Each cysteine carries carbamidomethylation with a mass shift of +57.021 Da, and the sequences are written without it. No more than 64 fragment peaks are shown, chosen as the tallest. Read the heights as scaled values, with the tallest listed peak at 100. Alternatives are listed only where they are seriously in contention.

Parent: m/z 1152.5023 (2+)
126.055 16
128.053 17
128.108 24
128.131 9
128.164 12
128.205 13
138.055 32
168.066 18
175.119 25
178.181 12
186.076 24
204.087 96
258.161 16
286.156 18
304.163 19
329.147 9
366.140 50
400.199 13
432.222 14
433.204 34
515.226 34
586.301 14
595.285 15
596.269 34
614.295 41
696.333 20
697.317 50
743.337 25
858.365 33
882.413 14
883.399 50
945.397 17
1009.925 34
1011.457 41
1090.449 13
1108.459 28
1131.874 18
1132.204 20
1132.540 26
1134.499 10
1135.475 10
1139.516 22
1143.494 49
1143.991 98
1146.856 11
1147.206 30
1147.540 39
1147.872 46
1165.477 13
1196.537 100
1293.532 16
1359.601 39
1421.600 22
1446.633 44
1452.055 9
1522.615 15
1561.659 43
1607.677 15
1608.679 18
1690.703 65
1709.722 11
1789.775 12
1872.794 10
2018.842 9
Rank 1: WVNDVEDSYGQQWTYEQ(+0.98)R
Chance of being right: 98%
Molecular formula: C102H138N26O36
Bond coverage: 16 of 17
Protein match: Sodium/potassium-transporting ATPase subunit alpha-1 (Atp1a1, Q8VDN2)
Position in protein: 894-911
Species: Mus musculus
Stretches of unproven order: W1-V2
Fragment assignments: y1 at 175.119, a2 at 258.161, b2 at 286.156, y2 at 304.163, VND internal at 329.147, b3 at 400.199, y3 at 433.204, b4 at 515.226, a5 at 586.301, y4 at 596.269, b5 at 614.295, y5 at 697.317, b6 at 743.337, b7 at 858.365, y6 at 883.399, b8 at 945.397, y16²⁺ at 1009.925, y7 at 1011.457, b9-H2O at 1090.449, b9 at 1108.459, y8 at 1139.516, parent-H2O²⁺ at 1143.494, parent-NH3²⁺ at 1143.991, b10 at 1165.477, y9 at 1196.537, b11 at 1293.532, y10 at 1359.601, b12 at 1421.600, y11 at 1446.633, y12 at 1561.659, b13 at 1607.677, b13 13C at 1608.679, y13 at 1690.703, y14 at 1789.775, y16 at 2018.842

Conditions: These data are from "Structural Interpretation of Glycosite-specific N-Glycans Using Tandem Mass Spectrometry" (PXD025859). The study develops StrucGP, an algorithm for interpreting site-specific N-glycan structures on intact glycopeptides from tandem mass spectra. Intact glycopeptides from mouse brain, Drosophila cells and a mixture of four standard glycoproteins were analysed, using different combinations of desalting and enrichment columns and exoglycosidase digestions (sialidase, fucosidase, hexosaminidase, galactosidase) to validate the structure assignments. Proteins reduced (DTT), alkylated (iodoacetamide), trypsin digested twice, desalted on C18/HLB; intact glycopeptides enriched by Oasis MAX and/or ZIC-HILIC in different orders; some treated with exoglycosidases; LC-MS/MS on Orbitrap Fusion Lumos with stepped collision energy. Sample details: organism: Mus musculus; material: brain; treatment: sialidase. The proteins had been digested by trypsin. Run on Orbitrap Fusion Lumos, fragmented with HCD.